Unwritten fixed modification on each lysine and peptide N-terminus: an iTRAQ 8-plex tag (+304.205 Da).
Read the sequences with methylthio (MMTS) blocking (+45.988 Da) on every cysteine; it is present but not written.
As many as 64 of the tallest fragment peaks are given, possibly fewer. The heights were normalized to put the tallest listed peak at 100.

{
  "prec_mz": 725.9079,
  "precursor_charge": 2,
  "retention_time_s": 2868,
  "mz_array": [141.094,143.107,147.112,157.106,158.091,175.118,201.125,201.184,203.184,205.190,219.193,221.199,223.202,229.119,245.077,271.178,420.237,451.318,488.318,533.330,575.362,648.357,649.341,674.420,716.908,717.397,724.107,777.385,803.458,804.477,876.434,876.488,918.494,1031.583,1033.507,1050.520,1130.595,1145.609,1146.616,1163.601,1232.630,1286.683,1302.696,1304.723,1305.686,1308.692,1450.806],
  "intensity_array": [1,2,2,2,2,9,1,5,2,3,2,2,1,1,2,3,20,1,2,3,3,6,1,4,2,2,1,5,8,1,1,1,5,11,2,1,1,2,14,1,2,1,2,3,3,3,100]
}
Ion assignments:
175.118  y1
488.318  y4
575.362  y5
674.420  y6
803.458  y7
918.494  y8
1031.583  y9
420.237  b1
533.330  b2
648.357  b3
777.385  b4
1050.520  b7
1163.601  b8
158.091  y1-NH3
271.178  y2-NH3
1145.609  b8-H2O
716.908  parent-H2O^2
717.397  parent-NH3^2
1450.806  parent
Leading candidate: DIDEVSSLLR
Match probability: 99%
Mods: only the fixed ones
Formula: C55[13C]7H107N16[15N]O22
Cleavages seen: 9 of 9
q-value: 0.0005
From protein: T-complex protein 1 subunit theta (CCT8, P50990)
Position in protein: 156-165
Taxon: Homo sapiens

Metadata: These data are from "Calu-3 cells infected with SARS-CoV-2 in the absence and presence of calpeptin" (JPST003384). The sample comes from Homo sapiens. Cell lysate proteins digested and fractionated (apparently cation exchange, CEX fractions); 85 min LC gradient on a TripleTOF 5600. Sample conditions: strain: Calu-3; material: cells. Enzyme used for proteolysis: trypsin. Acquisition was done on TripleTOF 5600.